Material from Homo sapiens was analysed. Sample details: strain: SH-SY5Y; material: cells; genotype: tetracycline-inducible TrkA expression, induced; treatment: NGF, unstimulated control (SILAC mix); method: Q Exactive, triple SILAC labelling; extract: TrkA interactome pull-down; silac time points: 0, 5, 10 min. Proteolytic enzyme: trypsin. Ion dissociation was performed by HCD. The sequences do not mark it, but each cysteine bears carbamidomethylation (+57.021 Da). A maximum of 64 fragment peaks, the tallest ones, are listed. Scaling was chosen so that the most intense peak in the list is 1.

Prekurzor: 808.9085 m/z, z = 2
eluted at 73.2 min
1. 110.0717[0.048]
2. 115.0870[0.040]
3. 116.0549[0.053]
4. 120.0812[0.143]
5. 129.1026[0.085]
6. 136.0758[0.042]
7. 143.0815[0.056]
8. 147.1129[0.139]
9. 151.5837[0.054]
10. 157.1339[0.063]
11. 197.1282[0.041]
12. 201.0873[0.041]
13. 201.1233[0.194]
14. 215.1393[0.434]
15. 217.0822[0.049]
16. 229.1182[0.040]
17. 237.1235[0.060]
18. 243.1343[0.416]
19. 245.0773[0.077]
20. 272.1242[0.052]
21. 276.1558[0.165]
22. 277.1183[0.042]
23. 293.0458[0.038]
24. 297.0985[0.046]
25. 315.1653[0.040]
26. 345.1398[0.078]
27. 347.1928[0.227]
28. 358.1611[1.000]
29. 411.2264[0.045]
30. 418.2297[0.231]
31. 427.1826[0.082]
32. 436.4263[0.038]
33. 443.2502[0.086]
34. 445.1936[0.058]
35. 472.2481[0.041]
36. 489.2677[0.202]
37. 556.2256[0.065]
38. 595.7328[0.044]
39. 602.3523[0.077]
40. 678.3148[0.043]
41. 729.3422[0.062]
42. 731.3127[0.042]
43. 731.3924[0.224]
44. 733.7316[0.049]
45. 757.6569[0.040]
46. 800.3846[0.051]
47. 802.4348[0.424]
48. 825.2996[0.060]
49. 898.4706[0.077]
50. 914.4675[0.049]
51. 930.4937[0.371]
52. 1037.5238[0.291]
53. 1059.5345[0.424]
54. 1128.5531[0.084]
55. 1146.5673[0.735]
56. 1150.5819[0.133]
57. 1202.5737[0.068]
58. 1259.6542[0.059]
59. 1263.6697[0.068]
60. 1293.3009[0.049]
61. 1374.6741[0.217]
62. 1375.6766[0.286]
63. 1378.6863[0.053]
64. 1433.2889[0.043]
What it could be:
1. IEDLSQEAQ[Deamidated]LAAAEK: very likely
2. IEDLSQ[Deamidated]EAQLAAAEK: long shot
The peaks do not settle the modification site.
Chemical formula: C68H113N17O28
Calculated mass: 1615.7941 Da
Mass error: +5.2 ppm
Bonds covered: 12 of 14
Taxon: Homo sapiens
Neutral mass: 1615.802 Da
Annotation (first sequence):
1. 110.0717[0.048] = none
2. 115.0870[0.040] = internal AA-CO
3. 116.0549[0.053] = none
4. 120.0812[0.143] = none
5. 129.1026[0.085] = y(1)-H2O
6. 136.0758[0.042] = none
7. 143.0815[0.056] = internal AA
8. 147.1129[0.139] = y(1)
9. 151.5837[0.054] = none
10. 157.1339[0.063] = none
11. 197.1282[0.041] = none
12. 201.0873[0.041] = internal EA
13. 201.1233[0.194] = internal LS
14. 215.1393[0.434] = a(2)
15. 217.0822[0.049] = internal ED-CO
16. 229.1182[0.040] = internal DL
17. 237.1235[0.060] = none
18. 243.1343[0.416] = b(2)
19. 245.0773[0.077] = internal ED
20. 272.1242[0.052] = internal AAE
21. 276.1558[0.165] = y(2)
22. 277.1183[0.042] = none
23. 293.0458[0.038] = none
24. 297.0985[0.046] = none
25. 315.1653[0.040] = none
26. 345.1398[0.078] = internal SQE
27. 347.1928[0.227] = y(3)
28. 358.1611[1.000] = b(3)
29. 411.2264[0.045] = none
30. 418.2297[0.231] = y(4)
31. 427.1826[0.082] = none
32. 436.4263[0.038] = none
33. 443.2502[0.086] = none
34. 445.1936[0.058] = internal EDLS
35. 472.2481[0.041] = none
36. 489.2677[0.202] = y(5)
37. 556.2256[0.065] = none
38. 595.7328[0.044] = none
39. 602.3523[0.077] = y(6)
40. 678.3148[0.043] = none
41. 729.3422[0.062] = none
42. 731.3127[0.042] = none
43. 731.3924[0.224] = y(7)
44. 733.7316[0.049] = none
45. 757.6569[0.040] = none
46. 800.3846[0.051] = precursor-NH3^2
47. 802.4348[0.424] = y(8)
48. 825.2996[0.060] = none
49. 898.4706[0.077] = none
50. 914.4675[0.049] = none
51. 930.4937[0.371] = none
52. 1037.5238[0.291] = none
53. 1059.5345[0.424] = y(10)
54. 1128.5531[0.084] = b(10)
55. 1146.5673[0.735] = y(11)
56. 1150.5819[0.133] = none
57. 1202.5737[0.068] = none
58. 1259.6542[0.059] = y(12)
59. 1263.6697[0.068] = none
60. 1293.3009[0.049] = none
61. 1374.6741[0.217] = y(13)
62. 1375.6766[0.286] = y(13) 13C
63. 1378.6863[0.053] = none
64. 1433.2889[0.043] = none